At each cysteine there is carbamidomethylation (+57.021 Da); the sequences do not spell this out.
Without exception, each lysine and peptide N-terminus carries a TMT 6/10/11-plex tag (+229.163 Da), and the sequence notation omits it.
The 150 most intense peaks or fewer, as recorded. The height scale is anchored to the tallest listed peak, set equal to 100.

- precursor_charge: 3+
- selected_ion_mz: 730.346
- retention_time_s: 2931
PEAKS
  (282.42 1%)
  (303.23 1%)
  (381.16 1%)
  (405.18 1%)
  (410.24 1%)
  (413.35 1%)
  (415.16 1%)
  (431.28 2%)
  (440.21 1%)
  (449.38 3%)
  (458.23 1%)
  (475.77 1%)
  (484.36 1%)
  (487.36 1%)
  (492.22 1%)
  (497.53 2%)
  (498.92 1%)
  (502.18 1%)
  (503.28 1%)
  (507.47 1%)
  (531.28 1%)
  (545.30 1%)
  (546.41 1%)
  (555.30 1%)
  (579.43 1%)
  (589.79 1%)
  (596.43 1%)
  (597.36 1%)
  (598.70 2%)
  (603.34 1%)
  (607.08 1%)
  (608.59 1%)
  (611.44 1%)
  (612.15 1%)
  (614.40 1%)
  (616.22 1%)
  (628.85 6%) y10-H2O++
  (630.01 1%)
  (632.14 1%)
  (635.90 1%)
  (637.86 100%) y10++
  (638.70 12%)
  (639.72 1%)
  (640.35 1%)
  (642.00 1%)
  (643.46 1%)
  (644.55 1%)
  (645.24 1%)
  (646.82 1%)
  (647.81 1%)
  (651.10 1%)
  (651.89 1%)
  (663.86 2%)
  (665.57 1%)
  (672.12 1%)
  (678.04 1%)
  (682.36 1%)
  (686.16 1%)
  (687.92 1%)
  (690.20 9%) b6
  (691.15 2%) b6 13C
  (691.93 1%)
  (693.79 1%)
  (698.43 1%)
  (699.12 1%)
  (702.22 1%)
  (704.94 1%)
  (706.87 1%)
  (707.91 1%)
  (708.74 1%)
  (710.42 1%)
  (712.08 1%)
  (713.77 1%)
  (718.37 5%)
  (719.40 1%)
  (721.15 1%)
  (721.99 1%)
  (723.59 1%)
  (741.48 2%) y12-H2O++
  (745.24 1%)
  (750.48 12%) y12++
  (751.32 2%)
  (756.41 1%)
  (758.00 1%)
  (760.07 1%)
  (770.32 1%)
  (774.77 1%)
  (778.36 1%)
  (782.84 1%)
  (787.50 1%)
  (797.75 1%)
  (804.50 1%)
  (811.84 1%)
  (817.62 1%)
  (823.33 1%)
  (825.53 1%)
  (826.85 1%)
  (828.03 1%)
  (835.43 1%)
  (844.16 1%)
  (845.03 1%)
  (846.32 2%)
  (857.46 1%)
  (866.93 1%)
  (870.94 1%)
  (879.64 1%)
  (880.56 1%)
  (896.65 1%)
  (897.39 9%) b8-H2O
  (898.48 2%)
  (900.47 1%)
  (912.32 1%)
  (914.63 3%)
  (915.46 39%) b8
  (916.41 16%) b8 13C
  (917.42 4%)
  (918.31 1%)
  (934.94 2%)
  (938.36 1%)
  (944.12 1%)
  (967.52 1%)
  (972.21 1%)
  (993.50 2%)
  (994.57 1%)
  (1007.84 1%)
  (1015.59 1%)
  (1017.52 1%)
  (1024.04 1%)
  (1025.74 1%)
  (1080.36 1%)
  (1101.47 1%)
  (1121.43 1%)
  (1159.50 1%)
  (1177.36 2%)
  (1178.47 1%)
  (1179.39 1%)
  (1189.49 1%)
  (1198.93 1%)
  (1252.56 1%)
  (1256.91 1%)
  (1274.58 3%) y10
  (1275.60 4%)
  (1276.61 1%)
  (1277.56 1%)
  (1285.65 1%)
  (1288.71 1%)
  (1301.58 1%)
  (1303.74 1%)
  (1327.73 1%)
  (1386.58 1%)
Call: SAGTGSPQPPSFTY(+79.97)AQQR (0.90)
Explained intensity: 62% | Protein: Zyxin (ZYX, Q15942) | Protein positions: 303-320 | Neutral mass: 2188.016 Da | Termini: one end was not made by the enzyme | Order not shown by the fragments: S1-S6, P7-Q8, P9-R18

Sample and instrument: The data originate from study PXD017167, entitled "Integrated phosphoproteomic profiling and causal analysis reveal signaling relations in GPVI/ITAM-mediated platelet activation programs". The biological material was derived from Homo sapiens. Sample conditions: material: washed platelets; clinical group: healthy; extract: phosphotyrosine immunoaffinity enriched peptides. Digestion enzyme: trypsin. Tandem mass spectra were obtained on Orbitrap Fusion ETD by means of CID fragmentation. MS2 resolution: low (0.5 m/z tolerance).